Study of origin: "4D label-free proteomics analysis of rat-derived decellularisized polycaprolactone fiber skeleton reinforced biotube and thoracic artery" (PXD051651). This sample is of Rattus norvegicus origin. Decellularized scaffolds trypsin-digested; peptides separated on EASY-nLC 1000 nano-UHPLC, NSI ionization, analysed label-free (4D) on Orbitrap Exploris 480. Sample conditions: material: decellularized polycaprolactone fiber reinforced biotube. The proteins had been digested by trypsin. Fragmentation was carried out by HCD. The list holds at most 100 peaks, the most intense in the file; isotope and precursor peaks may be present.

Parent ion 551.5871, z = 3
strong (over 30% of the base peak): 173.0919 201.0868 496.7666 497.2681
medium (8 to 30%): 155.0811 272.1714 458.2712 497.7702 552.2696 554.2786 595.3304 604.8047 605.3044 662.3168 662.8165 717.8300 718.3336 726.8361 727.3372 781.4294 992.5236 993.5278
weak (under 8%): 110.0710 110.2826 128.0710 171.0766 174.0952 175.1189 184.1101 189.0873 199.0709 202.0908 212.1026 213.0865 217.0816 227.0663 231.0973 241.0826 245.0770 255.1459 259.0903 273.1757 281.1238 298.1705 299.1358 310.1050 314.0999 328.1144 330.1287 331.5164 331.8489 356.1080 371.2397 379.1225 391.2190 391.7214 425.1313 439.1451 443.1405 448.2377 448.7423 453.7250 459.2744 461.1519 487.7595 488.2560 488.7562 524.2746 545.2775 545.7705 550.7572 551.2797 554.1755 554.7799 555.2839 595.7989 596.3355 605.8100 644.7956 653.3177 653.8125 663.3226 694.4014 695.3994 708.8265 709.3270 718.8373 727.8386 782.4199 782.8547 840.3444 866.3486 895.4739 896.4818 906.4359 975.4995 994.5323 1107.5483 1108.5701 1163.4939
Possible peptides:
  AEEDTDPNSVHSVPR [99%]
Elemental formula: C67H105N21O28
Precursor error: -2.6 ppm
Share of listed intensity explained: 88%
Residues whose order the peaks leave open: A1-E2
Peak identities:
496.77,y(9)²⁺
173.09,a(2)
201.09,b(2)
497.27,y(9)²⁺ M+1
595.33,y(5)
992.52,y(9)
272.17,y(2)
662.32,y(12)²⁺
458.27,y(4)
726.84,y(13)²⁺
993.53,y(9) M+1
727.34,y(13)²⁺ M+1
604.80,y(11)²⁺
554.28,y(10)²⁺
781.43,y(7)
717.83,y(13)-H2O²⁺
497.77,y(9)²⁺ M+2
662.82,y(12)²⁺ M+1
718.33,y(13)-H2O²⁺ M+1
605.30,y(11)²⁺ M+1
554.78,y(10)²⁺ M+1
488.26,y(9)-NH3²⁺
212.10,internal PN
217.08,internal DT
487.76,y(9)-H2O²⁺
895.47,y(8)
596.34,y(5) M+1
245.08,internal ED
694.40,y(6)
448.24,y(8)²⁺
371.24,y(3)
199.07,internal DT-H2O
298.17,y(5)²⁺
459.27,y(4) M+1
174.10,a(2) M+1
227.07,internal ED-H2O
241.08,internal EE-H2O
488.76,y(9)-NH3²⁺ M+1
727.84,y(13)²⁺ M+2
448.74,y(8)²⁺ M+1
202.09,b(2) M+1
1107.55,y(10)
189.09,internal DT-CO
718.84,y(13)-H2O²⁺ M+2
994.53,y(9) M+2
299.14,internal PNS
555.28,y(10)²⁺ M+2
653.32,y(12)-H2O²⁺
330.13,b(3)
231.10,internal EE-CO
896.48,y(8) M+1
110.07,Imm-H
461.15,internal EDTD
975.50,y(9)-NH3
213.09,internal DP
175.12,y(1)
695.40,y(6) M+1
595.80,y(11)-H2O²⁺
255.15,y(2)-NH3
281.12,internal PNS-H2O
273.18,y(2) M+1
545.28,y(10)-H2O²⁺
391.22,y(7)²⁺
391.72,y(7)²⁺ M+1
545.77,y(10)-NH3²⁺
663.32,y(12)²⁺ M+2
259.09,internal EE
605.81,y(11)²⁺ M+2